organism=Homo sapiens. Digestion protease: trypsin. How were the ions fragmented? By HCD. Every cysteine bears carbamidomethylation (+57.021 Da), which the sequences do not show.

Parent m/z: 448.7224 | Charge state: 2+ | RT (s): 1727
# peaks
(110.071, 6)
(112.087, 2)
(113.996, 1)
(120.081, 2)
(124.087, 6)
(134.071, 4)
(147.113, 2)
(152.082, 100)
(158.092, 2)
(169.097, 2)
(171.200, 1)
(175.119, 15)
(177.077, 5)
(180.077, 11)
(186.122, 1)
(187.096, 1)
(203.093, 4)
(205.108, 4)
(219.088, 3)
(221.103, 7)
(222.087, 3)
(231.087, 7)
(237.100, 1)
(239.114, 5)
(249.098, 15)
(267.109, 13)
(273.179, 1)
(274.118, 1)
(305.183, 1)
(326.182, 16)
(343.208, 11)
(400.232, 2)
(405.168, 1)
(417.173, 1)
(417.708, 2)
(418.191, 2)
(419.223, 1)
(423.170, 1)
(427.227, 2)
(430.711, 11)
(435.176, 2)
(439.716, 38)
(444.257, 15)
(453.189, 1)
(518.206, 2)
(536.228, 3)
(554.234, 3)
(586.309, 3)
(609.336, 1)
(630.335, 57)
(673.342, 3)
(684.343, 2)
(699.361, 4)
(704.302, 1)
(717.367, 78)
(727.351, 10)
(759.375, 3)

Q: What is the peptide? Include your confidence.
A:
- [Acetyl]-HSWTPAR - 99%

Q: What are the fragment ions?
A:
* 152.082 = a_1
* 717.367 = y_6
* 630.335 = y_5
* 439.716 = precursor-H2O++
* 326.182 = y_3-NH3
* 175.119 = y_1
* 249.098 = b_2-H2O
* 444.257 = y_4
* 267.109 = b_2
* 343.208 = y_3
* 180.077 = b_1
* 110.071 = imm H
* 239.114 = a_2
* 699.361 = y_6-H2O
* 536.228 = b_4-H2O
* 554.234 = b_4
* 427.227 = y_4-NH3
* 158.092 = y_1-NH3
* 112.087 = imm R-NH3
* 435.176 = b_3-H2O
* 169.097 = internal PA
* 453.189 = b_3
* 274.118 = internal SW